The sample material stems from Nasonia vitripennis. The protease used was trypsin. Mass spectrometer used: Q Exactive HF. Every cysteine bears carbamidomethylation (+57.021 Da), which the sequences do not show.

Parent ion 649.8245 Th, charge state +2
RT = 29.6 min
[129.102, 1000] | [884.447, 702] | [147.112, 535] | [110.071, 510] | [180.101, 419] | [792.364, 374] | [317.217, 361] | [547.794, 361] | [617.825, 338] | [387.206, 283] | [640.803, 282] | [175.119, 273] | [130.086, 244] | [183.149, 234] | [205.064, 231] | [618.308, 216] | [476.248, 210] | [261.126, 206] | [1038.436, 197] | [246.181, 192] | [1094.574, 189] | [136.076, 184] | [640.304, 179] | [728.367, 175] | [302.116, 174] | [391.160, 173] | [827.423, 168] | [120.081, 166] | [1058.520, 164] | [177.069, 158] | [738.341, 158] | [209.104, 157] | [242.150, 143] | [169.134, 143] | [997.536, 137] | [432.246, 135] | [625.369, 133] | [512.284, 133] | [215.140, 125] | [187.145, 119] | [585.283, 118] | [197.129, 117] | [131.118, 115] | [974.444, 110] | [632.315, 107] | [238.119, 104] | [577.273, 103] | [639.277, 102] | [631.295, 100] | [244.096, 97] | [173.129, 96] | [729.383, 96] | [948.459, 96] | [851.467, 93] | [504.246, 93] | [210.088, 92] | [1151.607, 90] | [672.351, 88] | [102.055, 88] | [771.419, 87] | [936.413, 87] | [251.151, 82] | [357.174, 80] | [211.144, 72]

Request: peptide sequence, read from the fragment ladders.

Converting the precursor at m/z 649.8245 (2+) to neutral mass gives 1297.634 Da.

Reading the y ions from the C-terminus, with water plus a proton (19.018) as the start:
y1 147.112: +128.094 = K
y2 246.181: +99.069 = V
y4 512.284: +266.103 = a gap that could be E + H
y5 625.369: +113.085 = L/I
y7 827.423: +202.054 = a gap that could be D + S
y8 884.447: +57.024 = G
y9 997.536: +113.089 = L/I
y10 1094.574: +97.038 = P
y11 1151.607: +57.033 = G
Spacing between the final y ion and MH+: 147.03 = M(+15.99)

Start at 1.007 (a proton) and follow the b series from the N-terminus:
b2 205.064: +204.057 = a gap that could be G + M(+15.99)
b3 302.116: +97.052 = P

Sequence with mass gaps: M[Oxidation]GPLG{202.054}L{266.103}VK. I and L are not distinguished.

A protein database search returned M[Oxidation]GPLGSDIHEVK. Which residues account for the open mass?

- SD: calculated 202.059, observed 202.054
- HE: calculated 266.102, observed 266.103
Its calculated mass is 1297.634 Da, and the precursor gives 1297.634.

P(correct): 99%
Fragment annotation:
102.055,imm E
110.071,imm H
129.102,y1-H2O+
130.086,y1-NH3+
147.112,y1+
177.069,a2+
205.064,b2+
238.119,b3-CH4SO+
246.181,y2+
302.116,b3+
512.284,y4+
547.794,y10++
617.825,parent-CH4SO++
625.369,y5+
827.423,y7+
884.447,y8+
997.536,y9+
1094.574,y10+
1151.607,y11+